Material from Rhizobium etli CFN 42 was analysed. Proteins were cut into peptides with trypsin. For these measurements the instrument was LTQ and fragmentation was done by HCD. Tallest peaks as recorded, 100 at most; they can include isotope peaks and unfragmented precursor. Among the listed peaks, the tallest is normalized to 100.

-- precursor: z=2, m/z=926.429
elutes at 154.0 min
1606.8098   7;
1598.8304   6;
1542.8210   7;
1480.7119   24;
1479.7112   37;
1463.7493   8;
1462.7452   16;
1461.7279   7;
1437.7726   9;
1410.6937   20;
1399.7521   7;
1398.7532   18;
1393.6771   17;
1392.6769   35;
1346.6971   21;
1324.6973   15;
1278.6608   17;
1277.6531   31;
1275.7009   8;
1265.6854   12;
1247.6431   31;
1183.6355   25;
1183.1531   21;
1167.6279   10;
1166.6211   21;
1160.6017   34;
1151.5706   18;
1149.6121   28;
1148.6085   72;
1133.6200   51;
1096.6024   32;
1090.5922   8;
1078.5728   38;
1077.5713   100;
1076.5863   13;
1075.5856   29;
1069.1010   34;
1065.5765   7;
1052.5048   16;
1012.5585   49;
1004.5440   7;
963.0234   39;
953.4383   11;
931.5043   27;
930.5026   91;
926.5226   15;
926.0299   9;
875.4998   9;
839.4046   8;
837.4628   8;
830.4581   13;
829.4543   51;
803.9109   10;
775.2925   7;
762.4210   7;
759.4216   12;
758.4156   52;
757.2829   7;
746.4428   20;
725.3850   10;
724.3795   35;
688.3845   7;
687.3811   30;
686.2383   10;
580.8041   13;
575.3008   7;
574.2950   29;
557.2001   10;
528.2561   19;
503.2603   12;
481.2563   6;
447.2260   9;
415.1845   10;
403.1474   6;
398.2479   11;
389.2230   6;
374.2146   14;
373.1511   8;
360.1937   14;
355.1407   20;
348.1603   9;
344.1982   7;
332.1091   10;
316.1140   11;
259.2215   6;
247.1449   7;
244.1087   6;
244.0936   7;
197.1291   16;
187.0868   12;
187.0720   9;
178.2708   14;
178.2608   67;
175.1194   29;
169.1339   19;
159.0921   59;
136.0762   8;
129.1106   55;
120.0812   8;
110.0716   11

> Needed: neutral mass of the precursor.
1850.843 Da. Working: subtract the proton mass 1.00728 from the m/z, then multiply by 2.

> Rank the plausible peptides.
EGWSDEAFTAALAEQAR - near certain

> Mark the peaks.
175.1194 -> y1+ +R, 374.2146 -> y3+ +QA, 503.2603 -> y4+ +E, 574.2950 -> y5+ +A, 687.3811 -> y6+ +L, 758.4156 -> y7+ +A, 829.4543 -> y8+ +A, 930.5026 -> y9+ +T, 1077.5713 -> y10+ +F, 1148.6085 -> y11+ +A, 1277.6531 -> y12+ +E, 1392.6769 -> y13+ +D, 1479.7112 -> y14+ +S, 187.0720 -> b2+ +EG, 373.1511 -> b3+ +W, 775.2925 -> b7+, 355.1407 -> b3-H2O+, 557.2001 -> b5-H2O+, 686.2383 -> b6-H2O+, 757.2829 -> b7-H2O+, 316.1140 -> int(DEA), 332.1091 -> int(SDE), 403.1474 -> int(SDEA), 120.0812 -> immonium F, 159.0921 -> immonium W, 575.3008 -> y5+ isotope, 688.3845 -> y6+ isotope, 759.4216 -> y7+ isotope, 830.4581 -> y8+ isotope, 931.5043 -> y9+ isotope, 1078.5728 -> y10+ isotope, 1149.6121 -> y11+ isotope, 1278.6608 -> y12+ isotope, 1393.6771 -> y13+ isotope, 1480.7119 -> y14+ isotope